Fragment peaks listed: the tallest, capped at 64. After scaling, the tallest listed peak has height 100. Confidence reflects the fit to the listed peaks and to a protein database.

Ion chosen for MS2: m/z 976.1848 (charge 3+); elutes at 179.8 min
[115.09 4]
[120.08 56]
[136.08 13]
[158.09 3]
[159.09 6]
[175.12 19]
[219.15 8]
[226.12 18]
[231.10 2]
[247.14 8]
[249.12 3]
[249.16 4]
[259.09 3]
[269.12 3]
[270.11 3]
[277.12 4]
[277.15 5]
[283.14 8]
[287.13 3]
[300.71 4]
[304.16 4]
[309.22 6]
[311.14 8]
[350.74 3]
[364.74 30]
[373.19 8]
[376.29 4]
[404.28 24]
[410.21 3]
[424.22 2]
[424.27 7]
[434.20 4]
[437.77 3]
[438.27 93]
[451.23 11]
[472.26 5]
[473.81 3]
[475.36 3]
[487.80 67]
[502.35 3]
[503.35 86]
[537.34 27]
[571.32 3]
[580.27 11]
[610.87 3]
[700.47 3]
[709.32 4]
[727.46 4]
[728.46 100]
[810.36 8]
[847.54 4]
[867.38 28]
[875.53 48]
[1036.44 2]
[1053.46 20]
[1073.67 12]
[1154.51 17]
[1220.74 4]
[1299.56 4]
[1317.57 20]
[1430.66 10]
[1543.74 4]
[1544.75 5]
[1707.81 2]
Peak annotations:
120.08,immonium F
136.08,immonium Y
158.09,y1-NH3
159.09,immonium W
175.12,y1
219.15,int(FV-CO)
226.12,y3²⁺
231.10,int(TE)
247.14,int(FV)
249.12,int(EF-CO)
249.16,int(YL-CO)
259.09,int(EE)
277.12,int(EF)
277.15,int(YL)
283.14,int(FY-CO)
287.13,y2-NH3
304.16,y2
311.14,int(FY)
373.19,int(PQF)
376.29,a1
404.28,b1
410.21,int(VFY)
424.22,int(FYL)
451.23,y3
472.26,int(VPQF)
475.36,a2
503.35,b2
571.32,int(PQFVV)
580.27,y4
700.47,a4
709.32,y5
728.46,b4
810.36,y6
847.54,a5
867.38,y7
875.53,b5
1036.44,y8-NH3
1053.46,y8
1073.67,b7
1154.51,y9
1220.74,b8
1299.56,y10-H2O
1317.57,y10
1430.66,y11
1543.74,y12
1544.75,y12 iso1
Putative IDs:
#1 [TMTpro]-VVPQFVVFYLIYTWGTEEFER - near certain
PTMs: a TMTpro tag on the N-terminus; Theoretical neutral mass: 2925.5278 Da; Bond coverage: 18 of 20; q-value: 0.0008; Species: Homo sapiens; Measured neutral mass: 2925.533 Da

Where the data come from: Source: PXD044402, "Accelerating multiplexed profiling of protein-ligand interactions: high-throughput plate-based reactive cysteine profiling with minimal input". The sample analysed here came from Homo sapiens. Experimental condition: strain: HEK293T; material: cell lysate; extract: DBIA-labelled cysteine peptides, streptavidin enrichment. Protease for the digest: trypsin. MS instrument: Orbitrap Eclipse | fragmentation: HCD.